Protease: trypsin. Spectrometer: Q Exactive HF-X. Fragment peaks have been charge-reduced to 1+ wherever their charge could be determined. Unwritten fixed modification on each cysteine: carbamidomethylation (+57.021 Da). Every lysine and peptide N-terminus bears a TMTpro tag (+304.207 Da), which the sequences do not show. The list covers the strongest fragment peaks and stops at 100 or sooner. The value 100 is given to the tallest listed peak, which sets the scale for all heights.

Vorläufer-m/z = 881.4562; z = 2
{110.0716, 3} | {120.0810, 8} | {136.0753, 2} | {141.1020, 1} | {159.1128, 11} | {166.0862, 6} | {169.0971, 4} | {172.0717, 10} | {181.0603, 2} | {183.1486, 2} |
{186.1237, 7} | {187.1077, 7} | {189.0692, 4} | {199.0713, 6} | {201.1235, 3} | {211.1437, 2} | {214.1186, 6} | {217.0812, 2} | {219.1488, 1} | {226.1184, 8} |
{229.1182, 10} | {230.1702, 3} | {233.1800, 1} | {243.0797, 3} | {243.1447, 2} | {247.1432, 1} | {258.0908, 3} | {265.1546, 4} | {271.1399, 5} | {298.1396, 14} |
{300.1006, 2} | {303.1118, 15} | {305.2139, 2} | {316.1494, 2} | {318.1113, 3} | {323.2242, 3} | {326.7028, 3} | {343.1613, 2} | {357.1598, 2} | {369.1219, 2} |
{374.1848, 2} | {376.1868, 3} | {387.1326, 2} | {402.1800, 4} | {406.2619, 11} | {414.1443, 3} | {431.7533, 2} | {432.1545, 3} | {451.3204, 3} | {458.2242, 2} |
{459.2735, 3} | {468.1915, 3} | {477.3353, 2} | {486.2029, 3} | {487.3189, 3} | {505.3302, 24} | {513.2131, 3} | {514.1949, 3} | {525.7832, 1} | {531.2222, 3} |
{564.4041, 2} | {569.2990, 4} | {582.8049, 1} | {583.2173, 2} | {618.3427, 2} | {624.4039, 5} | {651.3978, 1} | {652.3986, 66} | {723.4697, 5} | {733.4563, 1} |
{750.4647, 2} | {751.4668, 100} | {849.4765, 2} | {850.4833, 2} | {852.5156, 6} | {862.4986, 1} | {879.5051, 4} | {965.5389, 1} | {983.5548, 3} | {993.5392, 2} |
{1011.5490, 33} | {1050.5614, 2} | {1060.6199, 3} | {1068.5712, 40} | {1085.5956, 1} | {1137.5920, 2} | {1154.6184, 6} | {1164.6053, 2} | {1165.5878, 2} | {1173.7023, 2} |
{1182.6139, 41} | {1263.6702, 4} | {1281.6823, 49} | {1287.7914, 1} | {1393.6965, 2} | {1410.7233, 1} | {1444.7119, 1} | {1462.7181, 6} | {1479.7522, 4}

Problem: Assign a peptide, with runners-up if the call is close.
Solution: TVFVEMGNVESVF
Certainty: 0.99

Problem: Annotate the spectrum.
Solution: {"166.0862": "y1", "265.1546": "y2", "406.2619": "b1", "505.3302": "b2", "652.3986": "b3", "751.4668": "b4", "1011.5490": "b6", "1068.5712": "b7", "1182.6139": "b8", "1281.6823": "b9", "1410.7233": "b10", "247.1432": "y2-H2O", "487.3189": "b2-H2O", "733.4563": "b4-H2O", "862.4986": "b5-H2O", "993.5392": "b6-H2O", "1050.5614": "b7-H2O", "1164.6053": "b8-H2O", "1165.5878": "b8-NH3", "1263.6702": "b9-H2O", "1393.6965": "b10-NH3", "1479.7522": "b11-H2O", "477.3353": "a2", "624.4039": "a3", "723.4697": "a4", "983.5548": "a6", "1154.6184": "a8", "159.1128": "internal SV-CO", "169.0971": "internal SV-H2O", "172.0717": "internal GN", "186.1237": "internal NV-CO", "187.1077": "internal SV", "189.0692": "internal MG", "199.0713": "internal ES-H2O", "201.1235": "internal VE-CO", "214.1186": "internal NV", "217.0812": "internal ES", "229.1182": "internal VE", "271.1399": "internal GNV", "298.1396": "internal VES-H2O", "300.1006": "internal EMG-H2O", "303.1118": "internal MGN", "316.1494": "internal VES", "318.1113": "internal EMG", "343.1613": "internal NVE", "376.1868": "internal FVE", "402.1800": "internal MGNV", "432.1545": "internal EMGN", "120.0810": "imm(F)", "305.2139": "tag ion"}

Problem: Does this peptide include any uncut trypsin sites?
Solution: Missed sites: 0.

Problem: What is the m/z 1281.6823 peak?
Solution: The m/z 1281.6823 peak is b9, meaning the first 9 residues (TVFVEMGNV), charge 1+.